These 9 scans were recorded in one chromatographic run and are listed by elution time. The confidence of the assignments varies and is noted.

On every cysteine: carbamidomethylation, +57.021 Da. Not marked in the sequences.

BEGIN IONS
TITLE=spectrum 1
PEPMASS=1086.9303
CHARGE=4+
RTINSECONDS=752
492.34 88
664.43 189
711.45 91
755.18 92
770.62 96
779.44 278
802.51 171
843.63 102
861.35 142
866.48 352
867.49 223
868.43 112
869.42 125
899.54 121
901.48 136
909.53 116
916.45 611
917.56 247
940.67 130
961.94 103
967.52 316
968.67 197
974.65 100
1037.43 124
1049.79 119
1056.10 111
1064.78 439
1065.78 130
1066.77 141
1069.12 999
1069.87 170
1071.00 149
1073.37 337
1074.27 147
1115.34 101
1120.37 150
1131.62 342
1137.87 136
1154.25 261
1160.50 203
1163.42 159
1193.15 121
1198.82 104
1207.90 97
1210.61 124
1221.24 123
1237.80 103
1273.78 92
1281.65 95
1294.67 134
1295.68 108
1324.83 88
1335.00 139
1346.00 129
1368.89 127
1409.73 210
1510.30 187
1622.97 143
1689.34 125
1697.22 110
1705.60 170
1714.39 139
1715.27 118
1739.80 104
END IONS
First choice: KQDNTNTNPSDNNNQDQSNDNDNDNSNNQDTSDGDSNSGK isolated at M+3, 0.25 / KQDNTNTNPSDNNNQDQSNDN[Deamidated]DNDNSNNQDTSDGDSNSGK isolated at M+2, 0.10 / KQDNTNTNPSDNNNQDQSNDNDNDN[Deamidated]SNNQDTSDGDSNSGK isolated at M+2, 0.10 / KQDNTNTNPSDNNNQDQSNDNDN[Deamidated]DNSNNQDTSDGDSNSGK isolated at M+2, 0.05
Either deamidation, or the instrument picked a heavier isotope.
Explained peaks for the leading candidate:
916.45: b8
866.48: y9
967.52: y10
779.44: y8
917.56: b8 13C
867.49: y9 13C
968.67: y10 13C
664.43: y7
802.51: b7
1294.67: b23(2+)
1210.61: y12
899.54: b8-NH3
1049.79: y20(2+)
1237.80: b22(2+)
843.63: b15(2+)
1207.90: y23(2+)
492.34: y5

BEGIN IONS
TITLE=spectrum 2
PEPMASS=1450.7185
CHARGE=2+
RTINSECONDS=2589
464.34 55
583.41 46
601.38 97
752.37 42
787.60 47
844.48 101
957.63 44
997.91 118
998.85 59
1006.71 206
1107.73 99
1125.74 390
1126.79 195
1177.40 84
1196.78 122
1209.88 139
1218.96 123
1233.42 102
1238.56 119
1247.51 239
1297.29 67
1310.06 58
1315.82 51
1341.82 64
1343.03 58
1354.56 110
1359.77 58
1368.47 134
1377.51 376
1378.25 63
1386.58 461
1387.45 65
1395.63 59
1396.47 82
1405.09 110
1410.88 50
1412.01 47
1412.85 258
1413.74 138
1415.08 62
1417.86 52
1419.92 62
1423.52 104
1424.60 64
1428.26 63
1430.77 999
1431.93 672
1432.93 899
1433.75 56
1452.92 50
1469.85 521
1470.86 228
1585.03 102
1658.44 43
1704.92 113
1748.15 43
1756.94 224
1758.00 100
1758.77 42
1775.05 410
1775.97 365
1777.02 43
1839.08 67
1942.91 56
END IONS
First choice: ECQELVERTGIDCLAPALGSVHGPYK isolated at M+1, 0.90
Matched intensity: 62% | Protein match: Probable fructose-bisphosphate aldolase (fbaA, P13243) | Order taken from the database: E1-E4, L5-E7, R8-I11, C13-L14, P16-A17, S20-V21, G23-Y25
Explained peaks:
1430.77: b12
1431.93: b12 13C
1469.85: y14
1775.05: b15
1125.74: y11
1377.51: b25(2+)
1775.97: b15 13C
1412.85: b12-H2O
1470.86: y14 13C
1756.94: b15-H2O
1006.71: y19(2+)
1126.79: y11 13C
1209.88: b22-H2O(2+)
1218.96: b22(2+)
1196.78: y12
997.91: y19-H2O(2+)
1585.03: y15
844.48: y8
1758.00: b15-H2O 13C
1107.73: y11-H2O
601.38: y5
1177.40: y22(2+)
1839.08: y18-NH3
1942.91: b17
464.34: y4
1315.82: b11
1452.92: y14-NH3
787.60: y7
583.41: y5-H2O
957.63: y9

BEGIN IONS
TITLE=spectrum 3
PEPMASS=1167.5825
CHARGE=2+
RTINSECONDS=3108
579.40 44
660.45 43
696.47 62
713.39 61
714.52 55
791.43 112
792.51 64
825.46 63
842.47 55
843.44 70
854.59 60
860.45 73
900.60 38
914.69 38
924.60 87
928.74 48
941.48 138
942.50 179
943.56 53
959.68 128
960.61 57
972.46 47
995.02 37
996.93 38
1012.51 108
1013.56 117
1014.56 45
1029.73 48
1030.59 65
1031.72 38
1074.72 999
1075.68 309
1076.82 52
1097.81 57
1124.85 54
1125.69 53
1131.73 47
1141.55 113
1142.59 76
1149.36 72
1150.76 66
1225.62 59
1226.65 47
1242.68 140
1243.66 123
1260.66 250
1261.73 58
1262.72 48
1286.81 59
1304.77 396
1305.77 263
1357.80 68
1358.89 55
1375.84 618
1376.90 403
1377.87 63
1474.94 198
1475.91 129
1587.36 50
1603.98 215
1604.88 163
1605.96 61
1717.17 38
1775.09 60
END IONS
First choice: TLN[Deamidated]ACGIEVAETPSVMGETLIK, 0.80
Explained peaks:
1074.72: y10
1375.84: y13
1376.90: y13 13C
1304.77: y12
1075.68: y10 13C
1305.77: y12 13C
1260.66: b12
1603.98: y15
1474.94: y14
942.50: b9-NH3
1604.88: y15 13C
1242.68: b12-H2O
941.48: b9-H2O
1475.91: y14 13C
959.68: y9-H2O or b9
1013.56: b10-NH3
1141.55: b11-H2O
791.43: y7
1012.51: b10-H2O
860.45: b8
843.44: b8-NH3
1030.59: b10
792.51: y7 13C
713.39: b7-H2O
1286.81: y12-H2O
1261.73: b12 13C
842.47: b8-H2O
943.56: b9-NH3 13C
1131.73: a11
1014.56: b10-NH3 13C
660.45: y6
1031.72: b10 13C

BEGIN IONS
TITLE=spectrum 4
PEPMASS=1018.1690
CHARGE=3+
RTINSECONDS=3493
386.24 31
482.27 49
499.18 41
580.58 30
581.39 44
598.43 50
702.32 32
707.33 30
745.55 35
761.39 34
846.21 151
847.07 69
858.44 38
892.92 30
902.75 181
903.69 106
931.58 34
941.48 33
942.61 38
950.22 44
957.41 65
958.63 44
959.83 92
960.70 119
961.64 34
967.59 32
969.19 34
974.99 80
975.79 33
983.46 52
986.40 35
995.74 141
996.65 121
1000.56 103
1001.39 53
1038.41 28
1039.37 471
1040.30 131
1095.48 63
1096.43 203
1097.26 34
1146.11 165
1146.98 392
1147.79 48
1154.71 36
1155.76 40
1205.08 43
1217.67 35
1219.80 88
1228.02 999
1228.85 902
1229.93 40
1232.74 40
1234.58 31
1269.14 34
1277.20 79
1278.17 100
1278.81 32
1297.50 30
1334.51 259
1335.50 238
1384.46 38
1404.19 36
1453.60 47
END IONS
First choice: LGDVNVYTISADLPFAQARWCGAN[Deamidated]GIDK, 0.55 / LGDVNVYTISADLPFAQ[Deamidated]ARWCGANGIDK, 0.10 / LGDVNVYTISADLPFAQARWCGANGIDK isolated at M+1, 0.05
Explained peaks for the leading candidate:
1228.02: y22(2+)
1039.37: y19(2+)
1146.98: y21(2+)
1334.51: y24(2+)
1096.43: y20(2+)
902.75: y16(2+) or b17(2+)
846.21: y15(2+) or y23-H2O(3+)
995.74: y18(2+)
960.70: y17(2+)
957.41: b9-H2O
598.43: b6
482.27: b5-NH3
1453.60: b27(2+)
581.39: b6-NH3
499.18: b5
1384.46: y25(2+)
761.39: b7

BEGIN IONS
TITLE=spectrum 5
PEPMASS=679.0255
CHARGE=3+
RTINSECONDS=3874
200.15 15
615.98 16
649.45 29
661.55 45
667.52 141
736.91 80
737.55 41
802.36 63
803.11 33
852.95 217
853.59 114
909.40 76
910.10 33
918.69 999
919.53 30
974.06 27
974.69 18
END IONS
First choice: AQMTMIQ[Deamidated]AITDALRTELK, 0.80
Explained peaks:
918.69: y16(2+)
852.95: y15(2+)
736.91: y13(2+)
909.40: y16-H2O(2+)
802.36: y14(2+)
649.45: y17-H2O(3+)
200.15: b2

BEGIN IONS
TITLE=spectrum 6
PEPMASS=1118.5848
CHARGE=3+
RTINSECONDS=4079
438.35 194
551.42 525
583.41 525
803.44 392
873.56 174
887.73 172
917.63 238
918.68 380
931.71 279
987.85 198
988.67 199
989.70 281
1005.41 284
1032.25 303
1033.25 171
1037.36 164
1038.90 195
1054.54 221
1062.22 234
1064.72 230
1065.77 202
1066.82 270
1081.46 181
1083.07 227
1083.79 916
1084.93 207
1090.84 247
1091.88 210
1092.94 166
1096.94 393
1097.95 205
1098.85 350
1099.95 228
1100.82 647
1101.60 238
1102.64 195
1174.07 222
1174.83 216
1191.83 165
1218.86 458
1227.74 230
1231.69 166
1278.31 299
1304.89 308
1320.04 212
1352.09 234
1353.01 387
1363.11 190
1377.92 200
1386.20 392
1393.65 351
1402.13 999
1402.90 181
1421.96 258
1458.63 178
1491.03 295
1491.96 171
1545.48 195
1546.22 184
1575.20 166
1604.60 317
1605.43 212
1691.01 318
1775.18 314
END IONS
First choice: AGIPVIPGSDGPAETLEAVEQ[Deamidated]FGQAN[Deamidated]GYPIIIK, 0.50 / AGIPVIPGSDGPAETLEAVEQFGQAN[Deamidated]GYPIIIK isolated at M+1, 0.20 / AGIPVIPGSDGPAETLEAVEQ[Deamidated]FGQ[Deamidated]ANGYPIIIK, 0.05
Explained peaks for the leading candidate:
1402.13: y27(2+)
551.42: b6
583.41: y5
1218.86: b25(2+)
803.44: y7
1386.20: b28(2+)
918.68: y8
1604.60: b32(2+)
1775.18: b19
1304.89: b27(2+)
989.70: y9
1090.84: b22(2+)
438.35: b5
1458.63: y28(2+)

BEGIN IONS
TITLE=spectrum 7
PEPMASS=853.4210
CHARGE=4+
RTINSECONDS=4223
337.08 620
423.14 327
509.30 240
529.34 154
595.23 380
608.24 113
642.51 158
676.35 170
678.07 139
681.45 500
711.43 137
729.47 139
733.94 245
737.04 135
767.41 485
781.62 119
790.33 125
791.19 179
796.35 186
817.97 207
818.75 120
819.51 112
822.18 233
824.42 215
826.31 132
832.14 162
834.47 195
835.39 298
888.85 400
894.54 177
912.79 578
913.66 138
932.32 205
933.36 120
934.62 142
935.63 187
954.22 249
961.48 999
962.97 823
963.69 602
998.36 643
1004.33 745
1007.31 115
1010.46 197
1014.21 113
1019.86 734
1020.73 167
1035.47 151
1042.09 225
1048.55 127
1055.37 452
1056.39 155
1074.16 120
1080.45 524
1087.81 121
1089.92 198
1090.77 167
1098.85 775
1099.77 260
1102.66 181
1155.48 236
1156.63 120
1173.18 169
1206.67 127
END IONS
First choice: ATDLQSIQDEISALTDEIDGISNRTEFN[Deamidated]GKK isolated at M+1, 0.70 / ATDLQSIQDEISALTDEIDGISN[Deamidated]RTEFNGKK isolated at M+1, 0.10 / ATDLQSIQ[Deamidated]DEISALTDEIDGISNRTEFN[Deamidated]GKK, 0.05
Protein match: Flagellin (hag, P02968)
Explained peaks for the leading candidate:
961.48: y26(3+)
962.97: y17(2+)
1098.85: y20(2+)
1019.86: y18(2+)
912.79: y16(2+)
1055.37: y19(2+)
733.94: y13(2+)
1155.48: y21(2+)
824.42: y7
932.32: y25(3+)
529.34: b5
729.47: b7
711.43: b7-H2O

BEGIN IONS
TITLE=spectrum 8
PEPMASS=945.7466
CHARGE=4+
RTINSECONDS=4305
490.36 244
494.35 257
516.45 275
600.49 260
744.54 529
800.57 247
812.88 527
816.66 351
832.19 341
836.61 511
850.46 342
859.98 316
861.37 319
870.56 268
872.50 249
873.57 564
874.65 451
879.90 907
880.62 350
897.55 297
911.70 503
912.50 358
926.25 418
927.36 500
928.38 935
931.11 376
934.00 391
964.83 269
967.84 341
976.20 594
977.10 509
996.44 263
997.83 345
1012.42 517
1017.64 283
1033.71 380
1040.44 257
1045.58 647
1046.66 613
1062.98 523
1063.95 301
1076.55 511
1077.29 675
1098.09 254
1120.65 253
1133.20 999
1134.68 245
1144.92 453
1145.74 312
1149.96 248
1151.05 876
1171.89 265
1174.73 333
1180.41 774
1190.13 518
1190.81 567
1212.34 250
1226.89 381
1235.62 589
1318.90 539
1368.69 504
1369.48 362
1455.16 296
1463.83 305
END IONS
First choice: LN[Deamidated]GGAM[Oxidation]RVPTPN[Deamidated]VSLVDLVAELNQEVTAEEVNAALK, 0.30 / LN[Deamidated]GGAM[Oxidation]RVPTPNVSLVDLVAELNQEVTAEEVNAALK isolated at M+1, 0.25 / LNGGAM[Oxidation]R[Deamidated]VPTPN[Deamidated]VSLVDLVAELNQEVTAEEVNAALK, 0.05 / LN[Deamidated]GGAM[Oxidation]R[Deamidated]VPTPNVSLVDLVAELNQEVTAEEVNAALK, 0.05
Explained peaks for the leading candidate:
1133.20: b22(2+)
1045.58: y10
873.57: y8
1318.90: b25(2+)
744.54: y7
1190.13: b23(2+)
1012.42: b20(2+)
1076.55: b21(2+)
1368.69: b26(2+)
927.36: b18(2+)
1144.92: y11
816.66: b8
1145.74: y11 13C
516.45: y5
964.83: y18(2+)
870.56: b17(2+)
996.44: b10-H2O

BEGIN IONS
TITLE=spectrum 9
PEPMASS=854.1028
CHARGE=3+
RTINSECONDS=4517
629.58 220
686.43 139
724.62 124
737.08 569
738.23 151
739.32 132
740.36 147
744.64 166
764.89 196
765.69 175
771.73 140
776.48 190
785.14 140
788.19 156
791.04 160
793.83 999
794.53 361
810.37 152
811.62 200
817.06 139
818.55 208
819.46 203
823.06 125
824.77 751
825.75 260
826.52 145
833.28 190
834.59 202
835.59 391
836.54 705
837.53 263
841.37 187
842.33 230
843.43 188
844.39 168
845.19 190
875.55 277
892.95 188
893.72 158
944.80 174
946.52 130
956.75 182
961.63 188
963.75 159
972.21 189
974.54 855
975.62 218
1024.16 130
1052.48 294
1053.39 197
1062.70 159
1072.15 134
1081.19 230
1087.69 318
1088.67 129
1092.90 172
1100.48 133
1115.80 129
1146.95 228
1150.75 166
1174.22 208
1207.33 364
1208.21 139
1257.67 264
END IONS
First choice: YSPDSIIVVLTN[Deamidated]PVDAMTYAVYK, 0.65
Explained peaks:
793.83: y14(2+)
974.54: b9
1087.69: b10
875.55: y7 or b8
1257.67: y11
629.58: y11(2+)
975.62: b9 13C
776.48: b7
892.95: y16(2+)
946.52: y8
1088.67: b10 13C

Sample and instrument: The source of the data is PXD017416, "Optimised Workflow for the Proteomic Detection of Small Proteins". Material from Bacillus subtilis subsp. subtilis str. 168 was analysed. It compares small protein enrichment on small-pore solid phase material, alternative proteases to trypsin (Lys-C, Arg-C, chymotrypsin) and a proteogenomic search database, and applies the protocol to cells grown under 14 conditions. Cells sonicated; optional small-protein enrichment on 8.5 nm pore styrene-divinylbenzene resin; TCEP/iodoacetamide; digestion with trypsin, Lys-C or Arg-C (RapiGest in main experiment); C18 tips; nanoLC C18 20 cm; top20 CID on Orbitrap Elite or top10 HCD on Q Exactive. Digestion: trypsin. Fragmentation by CID. Expect fragment mass errors of up to 0.5 m/z.